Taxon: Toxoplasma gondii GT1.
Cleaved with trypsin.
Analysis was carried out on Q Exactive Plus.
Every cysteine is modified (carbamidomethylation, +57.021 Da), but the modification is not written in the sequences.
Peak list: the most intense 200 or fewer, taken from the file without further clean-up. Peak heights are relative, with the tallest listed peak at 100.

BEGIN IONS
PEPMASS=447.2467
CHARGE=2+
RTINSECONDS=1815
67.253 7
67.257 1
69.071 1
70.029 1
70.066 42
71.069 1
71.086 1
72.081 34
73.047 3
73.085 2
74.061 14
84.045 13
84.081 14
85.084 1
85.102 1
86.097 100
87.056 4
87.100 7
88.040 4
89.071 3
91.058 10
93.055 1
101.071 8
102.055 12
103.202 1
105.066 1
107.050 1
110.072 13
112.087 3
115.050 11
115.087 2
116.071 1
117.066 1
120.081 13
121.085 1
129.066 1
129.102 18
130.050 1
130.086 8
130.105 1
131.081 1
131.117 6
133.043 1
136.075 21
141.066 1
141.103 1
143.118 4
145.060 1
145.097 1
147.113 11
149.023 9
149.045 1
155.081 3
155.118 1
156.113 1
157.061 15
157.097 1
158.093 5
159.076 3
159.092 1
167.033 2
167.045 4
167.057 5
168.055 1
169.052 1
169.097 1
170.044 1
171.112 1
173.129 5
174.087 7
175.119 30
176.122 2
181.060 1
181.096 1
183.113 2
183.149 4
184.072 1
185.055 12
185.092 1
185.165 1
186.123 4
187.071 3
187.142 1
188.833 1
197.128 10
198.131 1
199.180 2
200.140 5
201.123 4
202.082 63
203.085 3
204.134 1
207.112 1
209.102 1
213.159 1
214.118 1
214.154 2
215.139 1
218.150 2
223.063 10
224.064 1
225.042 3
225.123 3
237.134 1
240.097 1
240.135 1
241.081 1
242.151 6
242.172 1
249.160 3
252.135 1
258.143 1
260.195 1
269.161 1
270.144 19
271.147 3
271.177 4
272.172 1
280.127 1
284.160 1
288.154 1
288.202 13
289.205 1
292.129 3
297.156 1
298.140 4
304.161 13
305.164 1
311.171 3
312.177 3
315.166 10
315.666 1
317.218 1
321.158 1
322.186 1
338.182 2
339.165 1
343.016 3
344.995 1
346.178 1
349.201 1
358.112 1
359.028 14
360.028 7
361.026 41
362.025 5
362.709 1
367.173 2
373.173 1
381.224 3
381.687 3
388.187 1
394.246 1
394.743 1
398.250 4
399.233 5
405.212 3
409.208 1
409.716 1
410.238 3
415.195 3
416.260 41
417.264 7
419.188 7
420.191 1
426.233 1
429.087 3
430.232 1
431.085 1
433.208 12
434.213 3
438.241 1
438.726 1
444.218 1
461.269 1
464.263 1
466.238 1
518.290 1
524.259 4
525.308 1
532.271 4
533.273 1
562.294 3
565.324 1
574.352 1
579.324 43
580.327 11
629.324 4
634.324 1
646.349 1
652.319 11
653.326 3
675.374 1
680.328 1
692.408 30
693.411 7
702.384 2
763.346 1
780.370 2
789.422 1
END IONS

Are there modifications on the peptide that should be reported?
Modifications to report: none.

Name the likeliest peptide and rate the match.
1. SNLYQLR (firm)

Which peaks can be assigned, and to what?
y1: 175.119
y2: 288.202
y3: 416.260
y4: 579.324
y5: 692.408
b2: 202.082
b3: 315.166
y1-NH3: 158.093
y2-NH3: 271.177
y3-H2O: 398.250
y3-NH3: 399.233
y4-NH3: 562.294
y6-NH3: 789.422
b2-H2O: 184.072
b2-NH3: 185.055
b3-H2O: 297.156
b3-NH3: 298.140
a2: 174.087
p-H2O²⁺: 438.241
int(QL-CO): 214.154
int(QL): 242.151
int(YQ): 292.129
int(LYQ): 405.212
imm. Q-NH3: 84.045
imm. L/I: 86.097
imm. N: 87.056
imm. Q: 101.071
imm. R-NH3: 112.087
imm. Y: 136.075
imm. L/I 13C: 87.100
y1 13C: 176.122
b2 13C: 203.085
y2 13C: 289.205
y3 13C: 417.264
y4 13C: 580.327
y5 13C: 693.411

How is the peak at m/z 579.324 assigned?
What appears at m/z 579.324 is y4, namely the last 4 residues (YQLR), charge 1+.

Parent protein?
Proteasome beta subunit (TGGT1_314090, A0A125YJH3), residues 70 to 76.

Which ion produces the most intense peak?
m/z: 86.097 | Ion: imm. L/I | Description: the immonium ion of leucine or isoleucine